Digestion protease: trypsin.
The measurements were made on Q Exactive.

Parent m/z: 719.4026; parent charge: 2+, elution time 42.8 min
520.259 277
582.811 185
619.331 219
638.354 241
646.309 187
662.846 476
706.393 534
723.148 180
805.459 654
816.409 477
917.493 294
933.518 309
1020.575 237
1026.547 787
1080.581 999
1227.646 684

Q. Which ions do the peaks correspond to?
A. 706.39 (y6), 805.46 (y7 +V), 933.52 (y8 +Q), 1080.58 (y9 +F), 1227.65 (y10 +F), 662.85 (y11^2 +P), 917.49 (b8), 520.26 (int PFFQ)

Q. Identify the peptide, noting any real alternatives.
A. LPFFQVGQVFQK [very high, 99%]

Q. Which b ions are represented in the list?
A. b8.